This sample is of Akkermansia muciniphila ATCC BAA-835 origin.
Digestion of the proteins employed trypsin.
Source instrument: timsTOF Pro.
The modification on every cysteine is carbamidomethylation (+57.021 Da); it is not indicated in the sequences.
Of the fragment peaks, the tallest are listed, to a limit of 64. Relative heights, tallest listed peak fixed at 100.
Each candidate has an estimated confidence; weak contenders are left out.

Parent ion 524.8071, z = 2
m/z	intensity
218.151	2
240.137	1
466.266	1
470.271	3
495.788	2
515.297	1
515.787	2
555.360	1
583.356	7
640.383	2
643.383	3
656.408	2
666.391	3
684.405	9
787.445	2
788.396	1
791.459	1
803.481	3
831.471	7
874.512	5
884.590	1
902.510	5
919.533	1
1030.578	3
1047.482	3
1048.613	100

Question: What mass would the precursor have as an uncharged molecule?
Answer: A neutral mass of 1047.600 Da follows from (m/z − 1.00728) × 2.

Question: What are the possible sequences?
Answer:
#1 RIAEITFAK: 99%

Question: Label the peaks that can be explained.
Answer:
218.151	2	y2
240.137	1	?
466.266	1	y4
470.271	3	b4
495.788	2	?
515.297	1	?
515.787	2	?
555.360	1	a5
583.356	7	b5
640.383	2	?
643.383	3	?
656.408	2	a6
666.391	3	b6-H2O
684.405	9	b6
787.445	2	?
788.396	1	?
791.459	1	?
803.481	3	a7
831.471	7	b7
874.512	5	y8-H2O
884.590	1	?
902.510	5	b8
919.533	1	?
1030.578	3	?
1047.482	3	?
1048.613	100	precursor